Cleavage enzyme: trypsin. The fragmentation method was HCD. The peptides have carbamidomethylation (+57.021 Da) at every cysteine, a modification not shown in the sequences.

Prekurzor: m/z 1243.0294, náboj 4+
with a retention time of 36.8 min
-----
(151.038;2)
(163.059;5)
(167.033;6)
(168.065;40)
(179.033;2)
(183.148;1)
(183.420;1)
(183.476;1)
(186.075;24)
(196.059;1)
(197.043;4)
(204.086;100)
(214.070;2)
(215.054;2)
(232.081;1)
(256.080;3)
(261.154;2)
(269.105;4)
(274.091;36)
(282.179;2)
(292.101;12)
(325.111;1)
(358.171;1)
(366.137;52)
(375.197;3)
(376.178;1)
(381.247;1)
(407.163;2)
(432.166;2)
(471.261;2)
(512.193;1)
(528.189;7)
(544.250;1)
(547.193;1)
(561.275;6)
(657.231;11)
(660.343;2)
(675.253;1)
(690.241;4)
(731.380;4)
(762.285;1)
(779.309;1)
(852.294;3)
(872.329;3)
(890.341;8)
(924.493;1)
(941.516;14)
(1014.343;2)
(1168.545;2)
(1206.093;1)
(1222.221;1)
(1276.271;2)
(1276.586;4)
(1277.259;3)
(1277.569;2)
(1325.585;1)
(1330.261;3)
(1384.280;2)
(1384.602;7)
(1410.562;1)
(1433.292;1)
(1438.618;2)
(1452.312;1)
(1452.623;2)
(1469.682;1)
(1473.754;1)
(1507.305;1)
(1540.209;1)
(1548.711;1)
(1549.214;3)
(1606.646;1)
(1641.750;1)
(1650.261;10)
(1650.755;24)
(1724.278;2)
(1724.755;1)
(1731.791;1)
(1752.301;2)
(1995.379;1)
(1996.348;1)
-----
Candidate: MHYDQSQPPYYNVTAM[Oxidation]NVPIAVWNGGK with an N-glycan of about 1873 Da, composition not settled
ID confidence: fairly confident
Measured neutral mass: 4968.088 Da
Fragment annotation: {"ox HexNAc-2H2O": 168.065, "ox HexNAc-H2O": 186.075, "ox HexNAc": 204.086, "y3": 261.154, "b2": 269.105, "ox NeuAc-H2O": 274.091, "int. PIA": 282.179, "ox NeuAc": 292.101, "y4-NH3": 358.171, "ox HexHexNAc": 366.137, "y4": 375.197, "int. VPIA": 381.247, "b3": 432.166, "y9++": 471.261, "ox Hex2HexNAc": 528.189, "y5-NH3": 544.250, "b4": 547.193, "y5": 561.275, "ox HexHexNAcNeuAc": 657.231, "y6": 660.343, "b5": 675.253, "y7": 731.380, "b6": 762.285, "b7-H2O": 872.329, "b7": 890.341, "y9-NH3": 924.493, "y9": 941.516, "Y3+++": 1222.221, "b11": 1410.562, "y14": 1473.754, "Y0++": 1548.711, "Y0++ iso1": 1549.214, "b13-NH3": 1606.646, "Y1++": 1650.261, "Y1++ iso1": 1650.755}